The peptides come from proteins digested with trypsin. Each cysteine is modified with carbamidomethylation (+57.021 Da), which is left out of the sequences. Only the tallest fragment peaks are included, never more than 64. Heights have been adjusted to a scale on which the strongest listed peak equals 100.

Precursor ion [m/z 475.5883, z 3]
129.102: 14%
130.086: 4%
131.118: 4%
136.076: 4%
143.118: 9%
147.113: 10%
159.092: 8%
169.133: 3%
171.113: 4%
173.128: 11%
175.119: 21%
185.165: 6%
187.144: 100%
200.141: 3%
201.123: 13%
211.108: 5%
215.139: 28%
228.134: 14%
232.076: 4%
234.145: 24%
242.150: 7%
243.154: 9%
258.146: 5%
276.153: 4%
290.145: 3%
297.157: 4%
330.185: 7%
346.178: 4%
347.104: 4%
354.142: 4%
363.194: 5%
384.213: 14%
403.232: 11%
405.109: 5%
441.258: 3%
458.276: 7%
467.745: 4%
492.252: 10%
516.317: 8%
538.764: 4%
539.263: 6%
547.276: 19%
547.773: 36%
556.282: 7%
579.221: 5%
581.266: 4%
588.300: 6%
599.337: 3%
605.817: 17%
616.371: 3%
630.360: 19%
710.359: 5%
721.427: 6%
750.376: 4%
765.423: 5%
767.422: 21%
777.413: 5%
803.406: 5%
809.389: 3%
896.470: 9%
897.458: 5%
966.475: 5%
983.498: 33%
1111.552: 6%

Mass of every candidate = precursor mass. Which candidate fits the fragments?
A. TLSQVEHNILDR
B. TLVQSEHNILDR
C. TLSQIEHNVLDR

TLVQSEHNILDR (B).

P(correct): 99%
Interpreted peaks: y1 175.119 | a2 187.144 | int(VQ-CO) 200.141 | b2 215.139 | int(VQ) 228.134 | y2 290.145 | int(SEH) 354.142 | y6^2+ 384.213 | y3 403.232 | y8^2+ 492.252 | y4 516.317 | y9-H2O^2+ 547.276 | y9-NH3^2+ 547.773 | y9^2+ 556.282 | y10^2+ 605.817 | y5 630.360 | y6 767.422 | y7 896.470 | y8-NH3 966.475 | y8 983.498 | y9 1111.552